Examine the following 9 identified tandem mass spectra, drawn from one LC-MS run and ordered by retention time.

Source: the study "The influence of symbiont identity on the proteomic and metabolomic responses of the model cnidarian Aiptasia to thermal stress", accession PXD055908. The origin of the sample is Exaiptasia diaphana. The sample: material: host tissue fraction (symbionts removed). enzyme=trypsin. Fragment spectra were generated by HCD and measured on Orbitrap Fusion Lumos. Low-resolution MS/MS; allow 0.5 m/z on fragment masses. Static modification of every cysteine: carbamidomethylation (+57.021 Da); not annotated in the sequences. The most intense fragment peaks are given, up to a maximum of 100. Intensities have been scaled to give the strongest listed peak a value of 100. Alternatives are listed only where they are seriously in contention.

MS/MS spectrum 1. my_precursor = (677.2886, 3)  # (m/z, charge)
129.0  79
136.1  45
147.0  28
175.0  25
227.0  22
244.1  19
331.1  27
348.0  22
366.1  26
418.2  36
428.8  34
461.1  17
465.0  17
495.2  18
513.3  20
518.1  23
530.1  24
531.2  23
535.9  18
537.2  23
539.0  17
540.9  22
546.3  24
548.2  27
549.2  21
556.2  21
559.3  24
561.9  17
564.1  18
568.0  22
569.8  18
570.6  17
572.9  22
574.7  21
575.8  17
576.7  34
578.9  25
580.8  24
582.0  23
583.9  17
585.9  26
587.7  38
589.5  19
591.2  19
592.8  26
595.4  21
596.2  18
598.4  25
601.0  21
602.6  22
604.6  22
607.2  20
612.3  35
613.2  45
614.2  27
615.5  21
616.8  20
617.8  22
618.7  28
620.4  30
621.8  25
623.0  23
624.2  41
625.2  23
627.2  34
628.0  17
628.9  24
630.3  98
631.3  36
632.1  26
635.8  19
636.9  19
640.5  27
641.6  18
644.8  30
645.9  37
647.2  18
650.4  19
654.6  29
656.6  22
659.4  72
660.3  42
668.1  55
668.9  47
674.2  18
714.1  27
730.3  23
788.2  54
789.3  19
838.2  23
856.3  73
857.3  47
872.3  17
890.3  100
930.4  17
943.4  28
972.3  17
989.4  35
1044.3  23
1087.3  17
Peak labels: y1-H2O (129.0); y1 (147.0); b2-NH3 (227.0); b2 (244.1); y3 (331.1); b7 2+ (366.1); y4 (418.2); y8 2+ (428.8); b12 2+ (587.7); y12 2+ (621.8); y6 (630.3); y6 M+1 (631.3); y13 2+ (650.4); b6 (674.2); b8 (788.2); b8 M+1 (789.3); y8 (856.3); y8 M+1 (857.3); y9 (943.4); b10 (972.3); b11 (1087.3)
Suggested sequence: KDEDGEGGPSDSPEPDSPSK - almost certain, 99%
Intensity explained: 27%

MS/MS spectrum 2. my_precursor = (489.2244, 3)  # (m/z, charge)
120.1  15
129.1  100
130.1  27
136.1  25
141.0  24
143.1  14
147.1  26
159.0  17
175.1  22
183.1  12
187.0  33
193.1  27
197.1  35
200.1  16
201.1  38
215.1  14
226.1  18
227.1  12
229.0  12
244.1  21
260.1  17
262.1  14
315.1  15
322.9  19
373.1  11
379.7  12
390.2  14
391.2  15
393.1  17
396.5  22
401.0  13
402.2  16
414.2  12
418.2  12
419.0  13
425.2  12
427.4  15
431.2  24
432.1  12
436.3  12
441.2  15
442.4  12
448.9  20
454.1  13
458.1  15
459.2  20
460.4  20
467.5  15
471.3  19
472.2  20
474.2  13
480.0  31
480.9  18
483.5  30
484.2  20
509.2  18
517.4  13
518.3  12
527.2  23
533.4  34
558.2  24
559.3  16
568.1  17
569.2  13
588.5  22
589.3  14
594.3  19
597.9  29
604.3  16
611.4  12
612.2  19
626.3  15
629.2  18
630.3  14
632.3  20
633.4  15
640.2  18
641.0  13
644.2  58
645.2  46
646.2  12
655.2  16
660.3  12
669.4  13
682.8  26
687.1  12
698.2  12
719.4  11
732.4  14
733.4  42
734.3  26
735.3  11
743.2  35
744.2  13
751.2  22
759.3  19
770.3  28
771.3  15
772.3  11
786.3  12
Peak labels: imm. F (120.1); y1 (175.1); b2 (187.0); b3 (244.1); y3 (418.2); parent-H2O 3+ (483.5); y5 (644.2)
Suggested sequence: ADGSTDFQPEKDR - almost certain, 99%
Intensity explained: 10%

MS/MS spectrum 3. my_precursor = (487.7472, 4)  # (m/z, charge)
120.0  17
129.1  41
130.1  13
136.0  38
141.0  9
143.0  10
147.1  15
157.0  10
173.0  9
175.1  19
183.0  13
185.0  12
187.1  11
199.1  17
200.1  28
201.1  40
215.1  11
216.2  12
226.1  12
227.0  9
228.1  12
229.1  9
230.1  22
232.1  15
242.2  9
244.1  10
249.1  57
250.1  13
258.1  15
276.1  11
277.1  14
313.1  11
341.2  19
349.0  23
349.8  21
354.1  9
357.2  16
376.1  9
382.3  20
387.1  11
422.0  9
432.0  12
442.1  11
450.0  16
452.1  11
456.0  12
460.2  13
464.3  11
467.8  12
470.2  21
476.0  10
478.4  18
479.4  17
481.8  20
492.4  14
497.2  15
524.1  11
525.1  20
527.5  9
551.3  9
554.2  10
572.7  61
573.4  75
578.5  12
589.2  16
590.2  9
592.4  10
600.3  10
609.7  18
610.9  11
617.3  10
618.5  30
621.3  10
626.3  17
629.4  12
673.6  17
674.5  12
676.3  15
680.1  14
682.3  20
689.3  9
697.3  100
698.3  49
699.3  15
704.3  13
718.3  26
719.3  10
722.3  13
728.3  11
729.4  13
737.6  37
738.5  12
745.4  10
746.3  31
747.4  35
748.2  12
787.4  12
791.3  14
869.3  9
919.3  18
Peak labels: y1 (175.1); b2 (216.2); b3 (376.1); y3 (387.1); y9 2+ (572.7); y10 2+ (629.4); y5 (676.3); y11 2+ (680.1); y12 2+ (737.6); y6 (791.3); y7 (919.3)
Suggested sequence: TNCVDTIPKKDCEVLR - almost certain, 99%
Intensity explained: 13%

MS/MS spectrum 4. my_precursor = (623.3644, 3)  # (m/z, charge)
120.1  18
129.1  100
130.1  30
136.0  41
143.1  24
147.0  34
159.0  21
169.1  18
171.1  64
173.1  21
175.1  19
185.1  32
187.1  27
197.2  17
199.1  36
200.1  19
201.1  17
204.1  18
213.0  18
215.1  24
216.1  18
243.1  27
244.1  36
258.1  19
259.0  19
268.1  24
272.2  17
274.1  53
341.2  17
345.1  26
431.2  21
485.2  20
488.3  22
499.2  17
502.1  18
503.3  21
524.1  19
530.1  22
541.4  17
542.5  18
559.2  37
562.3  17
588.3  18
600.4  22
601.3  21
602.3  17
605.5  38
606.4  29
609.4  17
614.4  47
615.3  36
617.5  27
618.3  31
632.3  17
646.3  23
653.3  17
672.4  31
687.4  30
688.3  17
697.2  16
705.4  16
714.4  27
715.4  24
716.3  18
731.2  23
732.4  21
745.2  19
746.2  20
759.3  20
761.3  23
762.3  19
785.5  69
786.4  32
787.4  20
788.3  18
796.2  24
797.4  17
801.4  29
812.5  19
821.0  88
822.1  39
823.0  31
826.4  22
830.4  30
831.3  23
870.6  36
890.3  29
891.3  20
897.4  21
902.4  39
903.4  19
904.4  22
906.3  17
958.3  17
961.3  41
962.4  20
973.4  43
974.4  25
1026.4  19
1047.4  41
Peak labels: y1-H2O (129.1); imm. Y (136.0); y1 (147.0); y2-H2O (258.1); y8 2+ or y4-H2O (485.2); y4 (503.3); y12 2+ (687.4); y6 (714.4); y14 2+ (785.5); y15 2+ (821.0); y7 or y16 2+ (870.6)
Suggested sequence: KVAPVYAIGVRPNVQEK - almost certain, 99%
Intensity explained: 18%

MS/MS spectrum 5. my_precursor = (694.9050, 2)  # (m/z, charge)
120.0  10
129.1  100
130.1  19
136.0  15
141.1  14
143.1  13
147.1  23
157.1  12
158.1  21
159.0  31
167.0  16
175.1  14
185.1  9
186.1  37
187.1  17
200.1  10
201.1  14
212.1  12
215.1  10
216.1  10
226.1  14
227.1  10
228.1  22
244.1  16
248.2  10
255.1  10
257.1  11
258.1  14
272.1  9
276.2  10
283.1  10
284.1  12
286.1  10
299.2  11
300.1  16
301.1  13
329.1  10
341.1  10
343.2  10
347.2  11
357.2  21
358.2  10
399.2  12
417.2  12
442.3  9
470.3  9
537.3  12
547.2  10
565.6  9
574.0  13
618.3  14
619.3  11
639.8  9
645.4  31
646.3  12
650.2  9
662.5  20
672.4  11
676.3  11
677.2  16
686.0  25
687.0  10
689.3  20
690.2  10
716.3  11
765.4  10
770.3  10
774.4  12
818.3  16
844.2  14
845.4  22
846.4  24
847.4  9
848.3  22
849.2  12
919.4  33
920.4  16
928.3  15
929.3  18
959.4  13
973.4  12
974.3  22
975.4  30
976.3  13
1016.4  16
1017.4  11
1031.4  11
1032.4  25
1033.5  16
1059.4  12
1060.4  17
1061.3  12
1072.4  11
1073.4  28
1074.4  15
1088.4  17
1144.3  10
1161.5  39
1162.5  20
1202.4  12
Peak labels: y1-H2O (129.1); y1 (147.1); a2 (200.1); b2 (228.1); y2 (248.2); a3 or y3-H2O (329.1); y3 (347.2); b3 (357.2); a4 or y4-H2O (442.3); b4 (470.3); y5 (547.2); y6 (618.3); y12 2+ (645.4); parent-H2O 2+ (686.0); y7 (689.3); y7 M+1 (690.2); y8 (818.3); y9 (919.4); y9 M+1 (920.4); b9 (929.3); y10 (1032.4); y10 M+1 (1033.5); y11 (1161.5); y11 M+1 (1162.5)
Suggested sequence: VKEITEAASIVTK - almost certain, 99%
Intensity explained: 33%

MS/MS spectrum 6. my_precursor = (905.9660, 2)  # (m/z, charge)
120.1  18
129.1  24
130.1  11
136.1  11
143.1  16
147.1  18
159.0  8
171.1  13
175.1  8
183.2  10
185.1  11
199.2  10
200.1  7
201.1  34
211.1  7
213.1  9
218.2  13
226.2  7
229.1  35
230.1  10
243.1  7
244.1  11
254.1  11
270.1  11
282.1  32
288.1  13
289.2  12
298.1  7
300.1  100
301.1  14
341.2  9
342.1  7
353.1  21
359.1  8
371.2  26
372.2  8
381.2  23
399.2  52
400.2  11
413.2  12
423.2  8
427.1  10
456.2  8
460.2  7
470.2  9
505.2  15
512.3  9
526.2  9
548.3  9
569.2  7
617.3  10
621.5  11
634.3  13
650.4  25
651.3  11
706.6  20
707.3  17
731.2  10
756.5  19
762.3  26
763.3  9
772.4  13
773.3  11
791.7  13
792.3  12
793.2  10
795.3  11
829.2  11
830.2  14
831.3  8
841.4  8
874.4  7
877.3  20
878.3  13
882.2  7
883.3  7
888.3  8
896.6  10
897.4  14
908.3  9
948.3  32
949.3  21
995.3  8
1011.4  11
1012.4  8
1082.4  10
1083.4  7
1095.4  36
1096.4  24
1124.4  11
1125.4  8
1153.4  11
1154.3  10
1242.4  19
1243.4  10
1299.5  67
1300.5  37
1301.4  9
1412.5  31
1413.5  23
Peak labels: imm. F (120.1); y1 (147.1); a2 (201.1); b2-H2O (211.1); y2 (218.2); b2 (229.1); b3-H2O (282.1); b3 (300.1); a4 (371.2); b4-H2O (381.2); b4 (399.2); b4 M+1 (400.2); y5 (505.2); b5 (512.3); y10 2+ (548.3); b6 (569.2); y6-NH3 (617.3); y6 (634.3); y12 2+ (650.4); y14 2+ (756.5); y7 (762.3); y7 M+1 (763.3); y16 2+ (841.4); y8 (877.3); y8 M+1 (878.3); y9 (948.3); y9 M+1 (949.3); y10 (1095.4); y10 M+1 (1096.4); y11 (1242.4); y11 M+1 (1243.4); y12 (1299.5); y12 M+1 (1300.5); y13 (1412.5); y13 M+1 (1413.5)
Suggested sequence: EVAVIGFFADKESEAAK - almost certain, 99%
Intensity explained: 55%

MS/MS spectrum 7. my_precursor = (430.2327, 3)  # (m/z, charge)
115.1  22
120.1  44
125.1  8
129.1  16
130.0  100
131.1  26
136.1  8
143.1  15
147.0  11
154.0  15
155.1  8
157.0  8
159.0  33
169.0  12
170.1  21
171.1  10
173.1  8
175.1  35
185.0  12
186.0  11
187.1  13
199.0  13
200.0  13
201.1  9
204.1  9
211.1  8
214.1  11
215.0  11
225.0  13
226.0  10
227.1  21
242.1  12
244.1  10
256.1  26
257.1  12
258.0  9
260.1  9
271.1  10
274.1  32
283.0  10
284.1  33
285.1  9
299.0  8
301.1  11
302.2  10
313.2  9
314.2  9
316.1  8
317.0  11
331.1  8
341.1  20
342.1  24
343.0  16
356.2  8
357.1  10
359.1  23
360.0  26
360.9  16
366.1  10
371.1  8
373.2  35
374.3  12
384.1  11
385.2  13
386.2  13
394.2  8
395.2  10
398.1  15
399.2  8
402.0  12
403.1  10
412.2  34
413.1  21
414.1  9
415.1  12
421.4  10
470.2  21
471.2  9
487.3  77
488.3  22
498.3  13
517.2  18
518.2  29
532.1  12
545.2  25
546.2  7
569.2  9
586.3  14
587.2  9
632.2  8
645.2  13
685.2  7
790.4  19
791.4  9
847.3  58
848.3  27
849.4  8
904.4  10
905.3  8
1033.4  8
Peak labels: imm. F (120.1); y1-H2O (157.0); y1 (175.1); b3 (256.1); y2 (274.1); y3-NH3 (356.2); y3 (373.2); y3 M+1 (374.3); y4-NH3 (470.2); y4-NH3 M+1 (471.2); y4 (487.3); y4 M+1 (488.3); y9 2+ (517.2); y5 (586.3); b7-H2O (685.2); y7 (790.4); y7 M+1 (791.4); y8 (847.3); y8 M+1 (848.3); y9 (1033.4)
Suggested sequence: ASPWGGFVNVVR - almost certain, 99%
Intensity explained: 30%

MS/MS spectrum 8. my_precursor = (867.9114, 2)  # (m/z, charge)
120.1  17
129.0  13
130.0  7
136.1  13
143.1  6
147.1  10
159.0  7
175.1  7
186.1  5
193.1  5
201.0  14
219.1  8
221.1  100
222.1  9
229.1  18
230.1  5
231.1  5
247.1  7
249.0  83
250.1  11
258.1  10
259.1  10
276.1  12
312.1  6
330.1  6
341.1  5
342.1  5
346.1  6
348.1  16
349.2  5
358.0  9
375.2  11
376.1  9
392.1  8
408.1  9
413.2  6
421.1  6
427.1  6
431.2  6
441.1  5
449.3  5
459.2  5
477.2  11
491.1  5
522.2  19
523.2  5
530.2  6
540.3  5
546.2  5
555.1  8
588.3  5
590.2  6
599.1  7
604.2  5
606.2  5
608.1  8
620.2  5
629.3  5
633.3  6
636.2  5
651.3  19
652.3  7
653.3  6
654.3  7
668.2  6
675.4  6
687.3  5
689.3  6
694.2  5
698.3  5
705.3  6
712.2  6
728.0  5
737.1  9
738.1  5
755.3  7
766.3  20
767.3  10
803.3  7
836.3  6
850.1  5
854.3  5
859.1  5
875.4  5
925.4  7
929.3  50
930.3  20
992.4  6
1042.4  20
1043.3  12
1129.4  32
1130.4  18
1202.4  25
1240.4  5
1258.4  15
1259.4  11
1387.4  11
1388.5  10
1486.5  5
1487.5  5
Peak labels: imm. F (120.1); y1-H2O (129.0); imm. Y (136.1); y1 (147.1); a2 (221.1); b2-H2O (231.1); b2 (249.0); y2-H2O (258.1); y2-NH3 (259.1); y2 (276.1); b3-H2O (330.1); b3 (348.1); y3 (375.2); b4-H2O (459.2); b4 (477.2); y4 (522.2); y4 M+1 (523.2); b5-H2O (588.3); b5 (606.2); y5-H2O (633.3); y5 (651.3); y5 M+1 (652.3); y6 (766.3); y6 M+1 (767.3); y7 (929.3); y7 M+1 (930.3); y8 (1042.4); y8 M+1 (1043.3); y9 (1129.4); y9 M+1 (1130.4); y10-H2O (1240.4); y10 (1258.4); y10 M+1 (1259.4); y11 (1387.4); y11 M+1 (1388.5)
Suggested sequence: TFVEESIYDEFVEK - almost certain, 99%
Intensity explained: 58%

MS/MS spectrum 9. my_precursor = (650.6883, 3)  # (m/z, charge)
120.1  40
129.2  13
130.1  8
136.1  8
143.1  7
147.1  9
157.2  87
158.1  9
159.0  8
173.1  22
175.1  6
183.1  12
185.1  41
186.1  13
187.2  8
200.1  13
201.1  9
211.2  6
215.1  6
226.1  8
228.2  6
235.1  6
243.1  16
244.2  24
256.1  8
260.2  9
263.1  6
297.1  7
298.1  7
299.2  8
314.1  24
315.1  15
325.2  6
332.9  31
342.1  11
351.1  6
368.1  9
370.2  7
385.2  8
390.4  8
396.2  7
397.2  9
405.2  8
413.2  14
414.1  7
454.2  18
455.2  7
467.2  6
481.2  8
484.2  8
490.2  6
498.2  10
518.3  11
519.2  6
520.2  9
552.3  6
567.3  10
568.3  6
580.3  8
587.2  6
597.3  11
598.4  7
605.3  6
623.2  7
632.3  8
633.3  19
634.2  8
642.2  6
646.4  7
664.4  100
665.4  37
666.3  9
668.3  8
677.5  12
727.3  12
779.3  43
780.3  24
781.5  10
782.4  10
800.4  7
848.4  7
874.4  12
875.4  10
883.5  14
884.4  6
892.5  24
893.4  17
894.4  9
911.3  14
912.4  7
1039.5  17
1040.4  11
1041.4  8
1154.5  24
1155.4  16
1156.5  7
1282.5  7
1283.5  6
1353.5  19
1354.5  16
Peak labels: imm. F (120.1); y1 (147.1); a2 (157.2); b2 (185.1); a3 (228.2); y2-NH3 (243.1); b3 (256.1); y2 (260.2); y6 2+ (332.9); a4 (342.1); b4 (370.2); y7 2+ (390.4); y3 (397.2); y4 (454.2); y4 M+1 (455.2); b5-NH3 (481.2); b5 (498.2); y9 2+ (520.2); y5 (567.3); b6-NH3 (580.3); b6 (597.3); y11 2+ (642.2); y6-H2O (646.4); y6 (664.4); y6 M+1 (665.4); y12 2+ (677.5); y13 2+ (727.3); y7 (779.3); y7 M+1 (780.3); y15 2+ (848.4); y8-H2O or y16-H2O 2+ (874.4); y16 2+ (883.5); y8 (892.5); y8 M+1 (893.4); b9 (911.3); b9 M+1 (912.4); y9 (1039.5); y10 (1154.5); y10 M+1 (1155.4); y11 (1282.5); y11 M+1 (1283.5); y12 (1353.5); y12 M+1 (1354.5)
Suggested sequence: AIANQVAQDFLDPLGHLK - almost certain, 99%
Intensity explained: 60%